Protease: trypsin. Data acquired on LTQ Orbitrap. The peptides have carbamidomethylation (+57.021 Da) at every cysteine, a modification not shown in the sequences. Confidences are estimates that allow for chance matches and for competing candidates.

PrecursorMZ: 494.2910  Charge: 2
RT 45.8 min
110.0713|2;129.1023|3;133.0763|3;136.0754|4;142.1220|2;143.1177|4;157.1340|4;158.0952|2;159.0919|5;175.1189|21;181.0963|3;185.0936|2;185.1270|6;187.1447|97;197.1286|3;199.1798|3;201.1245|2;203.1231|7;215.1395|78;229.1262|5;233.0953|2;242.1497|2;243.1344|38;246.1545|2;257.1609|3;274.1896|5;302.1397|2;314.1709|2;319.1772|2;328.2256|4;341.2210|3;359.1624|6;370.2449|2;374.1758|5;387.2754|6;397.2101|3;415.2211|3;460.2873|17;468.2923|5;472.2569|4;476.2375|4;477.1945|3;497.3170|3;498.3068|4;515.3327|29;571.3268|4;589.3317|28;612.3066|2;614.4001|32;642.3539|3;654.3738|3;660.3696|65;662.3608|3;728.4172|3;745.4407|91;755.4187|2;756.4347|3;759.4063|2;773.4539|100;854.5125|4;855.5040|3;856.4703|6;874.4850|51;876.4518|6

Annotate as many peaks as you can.
158.0952 y1-NH3, 175.1189 y1, 215.1395 a2, 242.1497 internal QI, 243.1344 b2, 257.1609 y2-NH3, 274.1896 y2, 341.2210 internal VQI, 370.2449 y3-NH3, 374.1758 b3, 387.2754 y3, 472.2569 internal MVQI, 498.3068 y4-NH3, 515.3327 y4, 614.4001 y5, 728.4172 y6-NH3, 745.4407 y6, 856.4703 y7-H2O, 874.4850 y7

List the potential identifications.
  IEMVQIVR (0.90)

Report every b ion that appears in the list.
b2 and b3.

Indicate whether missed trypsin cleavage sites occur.
Zero.